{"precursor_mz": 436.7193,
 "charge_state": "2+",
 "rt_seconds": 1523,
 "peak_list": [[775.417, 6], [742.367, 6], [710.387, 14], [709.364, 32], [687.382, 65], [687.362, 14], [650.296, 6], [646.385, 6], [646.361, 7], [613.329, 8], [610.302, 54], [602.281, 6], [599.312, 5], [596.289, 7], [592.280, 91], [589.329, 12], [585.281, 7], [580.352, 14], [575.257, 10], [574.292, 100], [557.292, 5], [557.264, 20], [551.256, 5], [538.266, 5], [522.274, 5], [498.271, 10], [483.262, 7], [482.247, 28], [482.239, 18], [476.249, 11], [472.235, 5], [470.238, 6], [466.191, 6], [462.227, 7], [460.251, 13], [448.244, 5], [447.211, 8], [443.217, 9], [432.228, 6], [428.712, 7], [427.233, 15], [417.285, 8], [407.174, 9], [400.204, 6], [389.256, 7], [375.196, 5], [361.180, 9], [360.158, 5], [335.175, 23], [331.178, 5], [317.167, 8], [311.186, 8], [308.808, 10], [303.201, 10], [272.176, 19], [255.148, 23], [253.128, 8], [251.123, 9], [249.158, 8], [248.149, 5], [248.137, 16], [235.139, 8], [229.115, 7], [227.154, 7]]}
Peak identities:
y(3)	335.175
y(4)	482.239
y(5)	610.302
y(6)	709.364
b(4)	538.266
y(3)-H2O	317.167
Putative peptide: YVQFMGK [0.90]
Modifications: none; Formula: C41H61N9O10S; Calculated mass: 871.4262 Da; Precursor mass error: -2.5 ppm; Cleavages seen: 4 of 6; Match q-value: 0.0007; Protein: Methionine--tRNA ligase (metG, B8H5U4)

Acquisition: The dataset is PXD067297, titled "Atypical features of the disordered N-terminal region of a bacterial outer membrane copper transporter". The specimen is from Caulobacter vibrioides NA1000. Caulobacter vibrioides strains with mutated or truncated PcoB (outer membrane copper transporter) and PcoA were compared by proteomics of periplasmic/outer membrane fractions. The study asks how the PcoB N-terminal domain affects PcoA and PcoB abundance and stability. Recorded for this sample: strain: NA1000; medium: PYE. The proteins underwent trypsin digestion. The instrument in this experiment was timsTOF Pro.